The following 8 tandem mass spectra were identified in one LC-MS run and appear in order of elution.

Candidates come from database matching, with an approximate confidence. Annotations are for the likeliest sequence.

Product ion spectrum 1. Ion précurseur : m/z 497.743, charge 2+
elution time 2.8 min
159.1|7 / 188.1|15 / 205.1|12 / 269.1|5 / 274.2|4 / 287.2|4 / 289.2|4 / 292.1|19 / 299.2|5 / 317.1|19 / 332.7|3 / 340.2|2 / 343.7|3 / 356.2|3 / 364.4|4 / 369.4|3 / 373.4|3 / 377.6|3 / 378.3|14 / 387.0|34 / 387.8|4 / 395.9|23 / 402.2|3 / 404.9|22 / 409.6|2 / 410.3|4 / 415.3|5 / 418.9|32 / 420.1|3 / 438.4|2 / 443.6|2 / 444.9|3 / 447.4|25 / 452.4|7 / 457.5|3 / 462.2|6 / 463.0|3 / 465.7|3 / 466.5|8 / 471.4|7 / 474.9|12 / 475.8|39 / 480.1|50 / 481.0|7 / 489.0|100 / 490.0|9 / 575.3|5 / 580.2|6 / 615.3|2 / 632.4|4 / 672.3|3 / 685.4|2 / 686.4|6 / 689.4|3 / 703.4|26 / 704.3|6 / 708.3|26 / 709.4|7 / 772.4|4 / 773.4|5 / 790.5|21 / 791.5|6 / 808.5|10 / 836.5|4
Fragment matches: prec-H2O++ at 489.0 | y6++ at 418.9 | y5 at 708.3 | b6 at 703.4 | y7++ at 447.4 | b7++ at 395.9 | b7 at 790.5 | y2 at 292.1 | y1-NH3 at 188.1 | y1 at 205.1 | y5 isotope at 709.4 | y4 at 580.2 | b6 isotope at 704.3 | b6-NH3 at 686.4 | b7 isotope at 791.5 | b5 at 575.3 | b7-NH3 at 773.4 | b4 at 415.3 | y6 at 836.5 | b7-H2O at 772.4 | b3 at 287.2 | y2-H2O at 274.2 | y3-H2O at 402.2 | y3 at 420.1 | b6-H2O at 685.4
Sequence: TGKKC[+57.0215]QSW (0.99)
Theoretical neutral mass: 993.4702 Da
Residues whose order the peaks leave open: none

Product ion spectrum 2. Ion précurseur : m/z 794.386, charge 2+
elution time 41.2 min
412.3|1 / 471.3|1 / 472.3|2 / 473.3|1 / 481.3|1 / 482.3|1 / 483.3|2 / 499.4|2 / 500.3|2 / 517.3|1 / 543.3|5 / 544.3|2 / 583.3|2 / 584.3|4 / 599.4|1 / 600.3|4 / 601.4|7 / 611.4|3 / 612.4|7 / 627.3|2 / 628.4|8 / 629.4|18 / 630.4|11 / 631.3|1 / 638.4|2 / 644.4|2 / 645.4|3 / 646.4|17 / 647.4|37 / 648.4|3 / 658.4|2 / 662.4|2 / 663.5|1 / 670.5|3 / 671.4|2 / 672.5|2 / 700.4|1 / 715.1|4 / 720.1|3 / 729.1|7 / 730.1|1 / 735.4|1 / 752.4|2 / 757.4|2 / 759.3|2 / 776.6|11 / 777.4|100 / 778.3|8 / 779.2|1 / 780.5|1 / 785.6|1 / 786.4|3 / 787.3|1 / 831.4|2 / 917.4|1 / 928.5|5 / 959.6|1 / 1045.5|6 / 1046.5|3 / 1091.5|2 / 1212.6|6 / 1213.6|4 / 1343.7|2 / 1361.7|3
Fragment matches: b9 at 1045.5 | y6 at 543.3 | b9 isotope at 1046.5 | y6 isotope at 544.3
Sequence: SC[+57.0215]KPGQVC[+57.0215]QPSGGIL (0.90)
Theoretical neutral mass: 1586.7545 Da
Residues whose order the peaks leave open: S1-Q9, P10-L15

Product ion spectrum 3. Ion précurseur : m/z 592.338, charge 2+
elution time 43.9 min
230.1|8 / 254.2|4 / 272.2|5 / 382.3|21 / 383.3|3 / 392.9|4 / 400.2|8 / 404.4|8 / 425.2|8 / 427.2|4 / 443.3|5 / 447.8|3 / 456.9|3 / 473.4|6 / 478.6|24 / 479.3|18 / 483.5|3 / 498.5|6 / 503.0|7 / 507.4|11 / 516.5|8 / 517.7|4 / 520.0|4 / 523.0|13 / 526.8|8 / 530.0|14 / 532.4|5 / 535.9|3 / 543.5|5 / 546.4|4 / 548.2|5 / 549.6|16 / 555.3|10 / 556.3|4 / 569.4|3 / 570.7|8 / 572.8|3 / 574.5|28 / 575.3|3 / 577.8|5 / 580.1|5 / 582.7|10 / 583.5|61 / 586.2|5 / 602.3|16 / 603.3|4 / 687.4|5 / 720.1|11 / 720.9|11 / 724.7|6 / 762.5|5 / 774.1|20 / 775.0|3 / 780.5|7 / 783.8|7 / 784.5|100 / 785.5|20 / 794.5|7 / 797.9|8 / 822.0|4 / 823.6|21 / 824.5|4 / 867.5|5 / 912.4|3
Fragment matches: y8 at 784.5 | prec-H2O++ at 583.5 | b4-H2O at 382.3 | y8 isotope at 785.5 | b5-H2O at 479.3 | y10++ at 507.4 | y4 at 404.4 | b4 at 400.2 | b8 at 780.5 | b9 at 867.5 | y7 at 687.4 | b8-H2O at 762.5 | b3 at 272.2 | b3-H2O at 254.2 | y9 at 912.4
Sequence: GLTQPPSVSKGL (0.99)
Theoretical neutral mass: 1182.6608 Da
Residues whose order the peaks leave open: G1-L2, P6-V8, K10-L12

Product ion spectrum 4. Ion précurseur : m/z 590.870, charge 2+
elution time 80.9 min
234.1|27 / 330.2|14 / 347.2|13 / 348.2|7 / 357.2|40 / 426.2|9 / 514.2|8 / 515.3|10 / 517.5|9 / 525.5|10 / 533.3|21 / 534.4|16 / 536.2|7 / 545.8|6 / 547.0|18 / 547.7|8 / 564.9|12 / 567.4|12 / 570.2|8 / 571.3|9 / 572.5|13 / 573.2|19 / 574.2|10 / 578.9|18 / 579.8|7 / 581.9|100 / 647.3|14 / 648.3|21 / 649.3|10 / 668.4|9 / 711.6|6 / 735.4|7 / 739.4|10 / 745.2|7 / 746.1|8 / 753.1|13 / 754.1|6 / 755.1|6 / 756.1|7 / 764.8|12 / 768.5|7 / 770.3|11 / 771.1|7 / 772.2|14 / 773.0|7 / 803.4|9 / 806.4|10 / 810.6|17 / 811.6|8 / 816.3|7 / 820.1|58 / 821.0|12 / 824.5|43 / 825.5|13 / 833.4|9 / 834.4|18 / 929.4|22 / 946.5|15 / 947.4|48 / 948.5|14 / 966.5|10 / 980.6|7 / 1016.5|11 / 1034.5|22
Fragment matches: prec-H2O++ at 581.9 | b9 at 824.5 | y3 at 357.2 | y8 at 810.6 | b9 isotope at 825.5 | y5 at 567.4 | y7 at 739.4 | b9-H2O at 806.4 | y6 at 668.4 | y8 isotope at 811.6 | y10 at 980.6 | b8 at 711.6
Sequence: SIAVAATPIPKL (0.98)
Theoretical neutral mass: 1179.7227 Da
Residues whose order the peaks leave open: S1-I2, A3-V4, P10-L12

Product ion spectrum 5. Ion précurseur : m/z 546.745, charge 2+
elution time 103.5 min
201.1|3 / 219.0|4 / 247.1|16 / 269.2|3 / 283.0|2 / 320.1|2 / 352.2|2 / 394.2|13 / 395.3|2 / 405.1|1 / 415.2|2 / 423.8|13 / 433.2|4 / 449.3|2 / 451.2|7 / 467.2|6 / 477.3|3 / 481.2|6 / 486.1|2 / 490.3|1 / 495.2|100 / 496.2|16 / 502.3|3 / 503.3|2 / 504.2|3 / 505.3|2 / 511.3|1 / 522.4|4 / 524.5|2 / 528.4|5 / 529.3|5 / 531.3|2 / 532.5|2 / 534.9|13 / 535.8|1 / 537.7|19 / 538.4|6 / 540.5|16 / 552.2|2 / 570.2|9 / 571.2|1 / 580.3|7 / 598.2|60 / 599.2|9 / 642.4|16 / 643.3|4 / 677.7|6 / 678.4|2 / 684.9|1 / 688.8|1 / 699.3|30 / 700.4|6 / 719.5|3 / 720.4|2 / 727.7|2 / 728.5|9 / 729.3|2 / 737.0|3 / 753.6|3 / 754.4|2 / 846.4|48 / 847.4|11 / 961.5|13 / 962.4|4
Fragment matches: y4 at 495.2 | b5 at 598.2 | y7 at 846.4 | y6 at 699.3 | prec-H2O++ at 537.7 | b2 at 247.1 | y5 at 642.4 | y4 isotope at 496.2 | y8 at 961.5 | y7++ at 423.8 | b3 at 394.2 | y7 isotope at 847.4 | b5 isotope at 599.2 | a5 at 570.2 | b4 at 451.2 | b5-H2O at 580.3 | y6 isotope at 700.4 | y8 isotope at 962.4 | b4-H2O at 433.2 | a2 at 219.0 | y5 isotope at 643.3 | y4-H2O at 477.3 | y2 at 269.2 | b3 isotope at 395.3
Sequence: MDFGFPEHL (0.99)
Theoretical neutral mass: 1091.4746 Da
Residues whose order the peaks leave open: P6-E7, H8-L9

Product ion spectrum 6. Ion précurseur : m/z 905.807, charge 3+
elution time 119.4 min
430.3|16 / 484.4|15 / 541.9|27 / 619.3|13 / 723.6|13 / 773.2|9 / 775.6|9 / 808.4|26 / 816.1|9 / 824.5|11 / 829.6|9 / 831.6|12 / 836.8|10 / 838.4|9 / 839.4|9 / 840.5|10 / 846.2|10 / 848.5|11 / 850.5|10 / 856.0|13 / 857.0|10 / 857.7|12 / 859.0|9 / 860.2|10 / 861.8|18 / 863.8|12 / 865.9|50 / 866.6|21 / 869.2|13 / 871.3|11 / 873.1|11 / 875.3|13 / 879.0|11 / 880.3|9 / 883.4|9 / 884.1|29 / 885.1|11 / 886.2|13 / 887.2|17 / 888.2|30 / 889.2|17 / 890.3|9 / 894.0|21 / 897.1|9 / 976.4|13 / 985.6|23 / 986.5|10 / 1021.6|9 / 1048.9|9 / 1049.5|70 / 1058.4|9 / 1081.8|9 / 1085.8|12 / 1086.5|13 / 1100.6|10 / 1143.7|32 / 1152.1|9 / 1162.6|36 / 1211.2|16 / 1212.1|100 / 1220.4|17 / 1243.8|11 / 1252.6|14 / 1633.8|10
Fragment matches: b16++ at 865.9 | b21++ at 1143.7 | b10++ at 541.9 | b15++ or y15-H2O++ at 808.4 | y9 at 985.6 | y4 at 430.3 | b9++ at 484.4 | b13++ at 723.6 | b20++ at 1086.5 | y16++ at 875.3 | a8 at 824.5 | y15 at 1633.8 | y9 isotope at 986.5 | y10 at 1100.6 | b19++ at 1021.6 | y7 or b14++ at 773.2
Sequence: IRGGRVVNDDFSEVADVLVEDGVVR (0.90)
Theoretical neutral mass: 2714.3988 Da
Residues whose order the peaks leave open: I1-D9, F11-E13, V14-A15, V17-V19, G22-R25

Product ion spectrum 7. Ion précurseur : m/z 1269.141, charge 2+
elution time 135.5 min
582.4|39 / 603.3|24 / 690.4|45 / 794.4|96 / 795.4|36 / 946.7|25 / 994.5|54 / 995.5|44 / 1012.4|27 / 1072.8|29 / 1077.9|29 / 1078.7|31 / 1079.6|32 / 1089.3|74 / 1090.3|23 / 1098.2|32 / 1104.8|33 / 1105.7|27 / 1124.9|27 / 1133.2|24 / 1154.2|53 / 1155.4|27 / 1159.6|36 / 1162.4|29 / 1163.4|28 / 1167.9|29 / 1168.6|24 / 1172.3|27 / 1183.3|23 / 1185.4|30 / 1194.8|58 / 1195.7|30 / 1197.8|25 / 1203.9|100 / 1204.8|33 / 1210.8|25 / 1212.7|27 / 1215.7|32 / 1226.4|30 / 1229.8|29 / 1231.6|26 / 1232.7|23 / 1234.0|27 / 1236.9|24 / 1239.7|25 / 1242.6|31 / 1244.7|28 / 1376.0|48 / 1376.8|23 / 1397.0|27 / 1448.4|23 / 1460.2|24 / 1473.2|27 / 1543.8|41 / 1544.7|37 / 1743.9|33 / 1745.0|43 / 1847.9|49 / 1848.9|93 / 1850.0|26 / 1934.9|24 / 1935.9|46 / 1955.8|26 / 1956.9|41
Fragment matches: b8 at 794.4 | b10 at 994.5 | b18 at 1847.9 | y7 at 690.4 | b10 isotope at 995.5 | y17 isotope at 1745.0 | y15 at 1543.8 | b6 at 582.4 | y15 isotope at 1544.7 | b8 isotope at 795.4 | y17 at 1743.9 | y19 at 1955.8 | y6 at 603.3 | b19 at 1934.9
Sequence: RSGAPIPDPCPPFLQTAVSPESSAL (0.90)
Theoretical neutral mass: 2536.2632 Da
Residues whose order the peaks leave open: R1-I6, P7-D8, P9-C10, P11-V18, P20-L25

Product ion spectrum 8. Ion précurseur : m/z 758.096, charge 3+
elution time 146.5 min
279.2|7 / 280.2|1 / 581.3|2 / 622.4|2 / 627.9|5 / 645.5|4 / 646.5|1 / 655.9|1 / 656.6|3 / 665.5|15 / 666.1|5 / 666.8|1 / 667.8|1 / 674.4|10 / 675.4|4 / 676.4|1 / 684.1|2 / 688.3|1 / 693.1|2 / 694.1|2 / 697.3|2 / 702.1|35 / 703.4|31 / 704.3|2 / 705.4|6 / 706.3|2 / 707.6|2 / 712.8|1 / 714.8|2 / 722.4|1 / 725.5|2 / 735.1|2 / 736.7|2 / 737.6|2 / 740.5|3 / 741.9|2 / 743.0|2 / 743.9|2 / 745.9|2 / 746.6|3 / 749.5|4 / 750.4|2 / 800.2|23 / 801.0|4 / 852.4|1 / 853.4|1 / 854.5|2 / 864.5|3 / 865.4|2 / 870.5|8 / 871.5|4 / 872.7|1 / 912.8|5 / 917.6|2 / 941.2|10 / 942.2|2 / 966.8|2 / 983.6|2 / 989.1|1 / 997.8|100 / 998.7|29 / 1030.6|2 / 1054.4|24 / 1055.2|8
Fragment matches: b19++ at 997.8 | b13++ at 702.1 | b20++ at 1054.4 | b15++ at 800.2 | b18++ at 941.2 | y6 at 674.4 | y8 at 870.5 | y2 at 279.2 | b17++ at 912.8 | y8 isotope at 871.5 | b12++ at 645.5 | y6 isotope at 675.4 | b8 at 864.5 | b8 isotope at 865.4
Sequence: AVPRPTLEPAEQLPVPQGILF (0.99)
Theoretical neutral mass: 2271.2627 Da
Residues whose order the peaks leave open: A1-E8, P9-Q12, P14-V15, P16-Q17

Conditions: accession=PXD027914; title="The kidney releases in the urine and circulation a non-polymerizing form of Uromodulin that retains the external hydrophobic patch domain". Sample from Homo sapiens. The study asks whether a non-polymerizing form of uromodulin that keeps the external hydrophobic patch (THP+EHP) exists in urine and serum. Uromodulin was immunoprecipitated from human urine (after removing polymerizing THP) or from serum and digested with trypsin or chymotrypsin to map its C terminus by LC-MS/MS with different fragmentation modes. The sample: method: Orbitrap Fusion Lumos, chymotrypsin digest, CID. Protein digestion was performed with chymotrypsin. For these spectra the fragmentation method was CID. Fragment m/z values are accurate only to about 0.5.